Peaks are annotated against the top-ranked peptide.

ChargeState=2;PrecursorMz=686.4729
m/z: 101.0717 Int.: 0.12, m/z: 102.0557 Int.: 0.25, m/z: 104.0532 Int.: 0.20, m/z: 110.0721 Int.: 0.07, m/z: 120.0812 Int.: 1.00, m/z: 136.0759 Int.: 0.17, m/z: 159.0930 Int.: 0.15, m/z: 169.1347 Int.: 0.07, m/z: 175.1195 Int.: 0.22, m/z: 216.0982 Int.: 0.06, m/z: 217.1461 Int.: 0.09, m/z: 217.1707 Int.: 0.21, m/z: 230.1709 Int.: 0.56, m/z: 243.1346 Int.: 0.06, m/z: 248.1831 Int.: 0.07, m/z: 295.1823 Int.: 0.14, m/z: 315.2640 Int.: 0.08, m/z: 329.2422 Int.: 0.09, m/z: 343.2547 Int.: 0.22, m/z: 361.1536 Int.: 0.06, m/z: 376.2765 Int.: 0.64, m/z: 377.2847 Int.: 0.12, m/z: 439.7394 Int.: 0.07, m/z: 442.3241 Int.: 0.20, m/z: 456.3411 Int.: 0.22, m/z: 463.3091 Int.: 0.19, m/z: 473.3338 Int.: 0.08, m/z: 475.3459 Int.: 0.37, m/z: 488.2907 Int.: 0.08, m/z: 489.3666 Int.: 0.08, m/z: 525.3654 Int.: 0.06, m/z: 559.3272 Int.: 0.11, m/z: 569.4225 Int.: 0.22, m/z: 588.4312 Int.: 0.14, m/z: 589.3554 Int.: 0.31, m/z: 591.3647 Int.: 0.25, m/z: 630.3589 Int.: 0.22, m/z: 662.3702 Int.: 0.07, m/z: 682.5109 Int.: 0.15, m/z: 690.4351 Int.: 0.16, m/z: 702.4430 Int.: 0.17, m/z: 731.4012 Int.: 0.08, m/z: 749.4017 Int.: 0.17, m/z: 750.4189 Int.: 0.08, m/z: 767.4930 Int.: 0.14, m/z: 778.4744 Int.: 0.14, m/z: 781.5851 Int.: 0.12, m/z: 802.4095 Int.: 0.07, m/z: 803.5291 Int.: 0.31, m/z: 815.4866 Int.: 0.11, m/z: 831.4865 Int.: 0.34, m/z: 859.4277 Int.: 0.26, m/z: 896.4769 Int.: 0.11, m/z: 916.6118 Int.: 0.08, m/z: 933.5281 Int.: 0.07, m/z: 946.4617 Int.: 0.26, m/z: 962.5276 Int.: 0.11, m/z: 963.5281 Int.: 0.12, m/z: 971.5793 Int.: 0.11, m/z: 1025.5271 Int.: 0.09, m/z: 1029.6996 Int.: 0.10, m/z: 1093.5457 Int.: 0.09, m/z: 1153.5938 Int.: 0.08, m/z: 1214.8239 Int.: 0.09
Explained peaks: 101.0717 [immonium Q], 230.1709 [intact tag], 315.2640 [a1], 343.2547 [b1], 376.2765 [y1], 456.3411 [b2], 463.3091 [y2], 569.4225 [b3], 591.3647 [y3], 682.5109 [b4], 690.4351 [y4], 781.5851 [b5], 803.5291 [y5], 916.6118 [y6], 1029.6996 [y7]
First choice: [+229.1629]-LLLLVQSK[+229.1629]
Match confidence: 99%
Mods: a TMT 6/10/11-plex tag on the N-terminus and a TMT 6/10/11-plex tag on K8 | Formula: C59[13C]8H120N12[15N]2O15 | Calculated mass: 1370.9267 Da | Error: +3.3 ppm | Backbone bonds with an ion: 7 of 7

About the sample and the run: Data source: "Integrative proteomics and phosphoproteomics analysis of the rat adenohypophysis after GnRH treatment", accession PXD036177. Sample organism: Rattus norvegicus. Enzyme: trypsin. Fragmentation by HCD; spectra measured on Q Exactive HF.